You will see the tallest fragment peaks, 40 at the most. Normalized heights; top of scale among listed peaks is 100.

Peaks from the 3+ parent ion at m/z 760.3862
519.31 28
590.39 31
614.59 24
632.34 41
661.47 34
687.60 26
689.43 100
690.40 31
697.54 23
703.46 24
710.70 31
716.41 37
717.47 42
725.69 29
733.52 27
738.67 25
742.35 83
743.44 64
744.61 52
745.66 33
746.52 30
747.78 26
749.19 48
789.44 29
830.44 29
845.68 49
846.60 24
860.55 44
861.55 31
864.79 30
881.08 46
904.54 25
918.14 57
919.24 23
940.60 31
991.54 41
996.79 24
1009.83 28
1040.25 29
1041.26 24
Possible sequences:
1) VVTTPAYM[Oxidation]LAQDIAQAASGIDK | strong, 90%
Modifications: oxidation on M8 | Molecular formula: C99H163N25O34S | Monoisotopic mass: 2278.1515 Da | Mass error: -6.5 ppm | Cleavages seen: 6 of 21 | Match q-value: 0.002 | Precursor neutral mass: 2278.137 Da
Explained peaks: y5 = 519.31 | y6 = 590.39 | y7 = 661.47 | b13^2 = 710.70 | y8 = 789.44 | b16^2 = 845.68 | y9 = 860.55 | y9 13C = 861.55 | b17^2 = 881.08 | b20^2 = 1009.83

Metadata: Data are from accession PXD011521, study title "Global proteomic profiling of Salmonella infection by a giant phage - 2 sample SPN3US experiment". Digestion enzyme: trypsin. Acquisition instrument: LTQ Orbitrap Velos. The fragment scans are low resolution (about ±0.5 m/z).